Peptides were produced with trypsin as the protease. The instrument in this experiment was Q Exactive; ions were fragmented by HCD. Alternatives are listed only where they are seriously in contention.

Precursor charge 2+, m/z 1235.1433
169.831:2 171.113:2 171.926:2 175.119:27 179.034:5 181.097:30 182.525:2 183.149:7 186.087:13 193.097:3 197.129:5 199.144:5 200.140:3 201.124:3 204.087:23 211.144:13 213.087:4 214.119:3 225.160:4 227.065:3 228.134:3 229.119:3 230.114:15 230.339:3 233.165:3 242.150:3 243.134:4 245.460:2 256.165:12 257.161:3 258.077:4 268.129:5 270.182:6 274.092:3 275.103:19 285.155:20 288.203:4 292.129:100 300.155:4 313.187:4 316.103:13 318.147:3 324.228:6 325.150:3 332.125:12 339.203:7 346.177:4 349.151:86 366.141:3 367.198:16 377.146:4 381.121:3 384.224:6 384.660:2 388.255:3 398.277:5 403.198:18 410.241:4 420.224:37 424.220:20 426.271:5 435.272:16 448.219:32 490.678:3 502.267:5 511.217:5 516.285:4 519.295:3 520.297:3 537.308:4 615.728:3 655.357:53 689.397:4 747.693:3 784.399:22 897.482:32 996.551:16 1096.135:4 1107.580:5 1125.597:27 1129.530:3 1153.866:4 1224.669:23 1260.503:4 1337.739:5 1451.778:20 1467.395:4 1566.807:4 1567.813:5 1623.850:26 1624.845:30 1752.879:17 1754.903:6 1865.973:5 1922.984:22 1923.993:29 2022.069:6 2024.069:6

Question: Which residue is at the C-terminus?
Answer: Arginine (R).

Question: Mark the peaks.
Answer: 175.119 -> y1 +R, 288.203 -> y2 +I, 435.272 -> y3 +F, 655.357 -> y5 +GY, 784.399 -> y6 +E, 897.482 -> y7 +L, 996.551 -> y8 +V, 1125.597 -> y9 +E, 1224.669 -> y10 +V, 1337.739 -> y11 +L, 1451.778 -> y12 +N, 1566.807 -> y13 +D, 1623.850 -> y14 +G, 1752.879 -> y15 +E, 1865.973 -> y16 +L, 1922.984 -> y17 +G, 2022.069 -> y18 +V, 292.129 -> b2 +YQ, 349.151 -> b3 +G, 448.219 -> b4 +V, 1107.580 -> y9-H2O, 275.103 -> b2-NH3, 332.125 -> b3-NH3, 420.224 -> a4, 171.113 -> int. GL, 186.087 -> int. QG, 199.144 -> int. VV, 200.140 -> int. NL-CO, 201.124 -> int. VE-CO, 228.134 -> int. NL, 229.119 -> int. VE, 243.134 -> int. LE, 256.165 -> int. GVV, 270.182 -> int. VGL, 285.155 -> int. QGV, 300.155 -> int. GLE, 313.187 -> int. GVVG, 384.224 -> int. QGVV, 1567.813 -> y13 M+1, 1624.845 -> y14 M+1, 1923.993 -> y17 M+1

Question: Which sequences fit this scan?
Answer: YQGVVGLEGDNLVEVLEGYFIR
Confidence: 99%
Other contenders: none found

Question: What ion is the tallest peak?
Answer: The annotation at m/z 292.129 is b2, which stands for the first 2 residues (YQ), charge 1+.

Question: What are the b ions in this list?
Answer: b2, b3 and b4.

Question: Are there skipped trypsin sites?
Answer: No, none.